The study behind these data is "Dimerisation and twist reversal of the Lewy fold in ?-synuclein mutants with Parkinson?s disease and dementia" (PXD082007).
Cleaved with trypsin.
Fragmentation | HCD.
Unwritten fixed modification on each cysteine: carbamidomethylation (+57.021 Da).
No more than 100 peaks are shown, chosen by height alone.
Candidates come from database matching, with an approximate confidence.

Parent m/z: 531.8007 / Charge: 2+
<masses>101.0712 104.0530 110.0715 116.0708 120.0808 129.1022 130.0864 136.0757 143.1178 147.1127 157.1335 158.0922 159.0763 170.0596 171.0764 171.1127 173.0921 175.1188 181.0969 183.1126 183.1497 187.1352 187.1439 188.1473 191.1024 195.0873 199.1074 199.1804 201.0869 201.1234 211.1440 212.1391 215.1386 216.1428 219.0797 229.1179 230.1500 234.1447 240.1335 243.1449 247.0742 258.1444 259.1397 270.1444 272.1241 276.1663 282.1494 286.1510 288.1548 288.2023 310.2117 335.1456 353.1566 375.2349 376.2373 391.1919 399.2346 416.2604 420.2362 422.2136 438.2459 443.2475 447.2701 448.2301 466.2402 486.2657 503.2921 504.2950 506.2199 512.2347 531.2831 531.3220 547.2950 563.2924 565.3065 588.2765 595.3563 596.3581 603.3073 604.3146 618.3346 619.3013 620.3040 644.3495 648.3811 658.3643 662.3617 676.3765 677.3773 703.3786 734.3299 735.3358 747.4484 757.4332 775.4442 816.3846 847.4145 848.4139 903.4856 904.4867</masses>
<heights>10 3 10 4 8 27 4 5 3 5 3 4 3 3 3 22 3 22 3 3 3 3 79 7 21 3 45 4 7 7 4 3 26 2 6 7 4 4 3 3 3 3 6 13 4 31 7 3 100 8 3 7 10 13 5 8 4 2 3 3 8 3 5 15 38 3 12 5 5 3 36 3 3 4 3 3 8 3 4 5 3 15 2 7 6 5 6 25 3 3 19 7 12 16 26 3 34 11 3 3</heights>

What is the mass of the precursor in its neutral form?
The expression (m/z − 1.00728) × 2 evaluates to 1061.587 Da.

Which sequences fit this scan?
1) HGGTIPIVPTA (confidence 99%)

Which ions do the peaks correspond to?
110.0715 [Imm-H]; 173.0921 [y2-H2O]; 191.1024 [y2]; 195.0873 [b2]; 270.1444 [y3-H2O]; 282.1494 [b6^2]; 288.1548 [y3]; 310.2117 [internal-PIV]; 335.1456 [b4-H2O]; 353.1566 [b4]; 438.2459 [a5]; 448.2301 [b5-H2O]; 466.2402 [b5]; 563.2924 [b6]; 648.3811 [a7]; 658.3643 [b7-H2O]; 676.3765 [b7]; 677.3773 [b7 M+1]; 747.4484 [a8]; 757.4332 [b8-H2O]; 775.4442 [b8]

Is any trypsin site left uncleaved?
No missed sites.

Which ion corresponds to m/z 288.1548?
The peak at m/z 288.1548 belongs to y3, i.e. the last 3 residues (PTA), charge 1+.

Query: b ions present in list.
b2, b4, b5, b6, b7 and b8.

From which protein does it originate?
Glutamate dehydrogenase 2, mitochondrial (GLUD2, P49448), residues 481 to 491 (not unique: other genes encoding it, 1).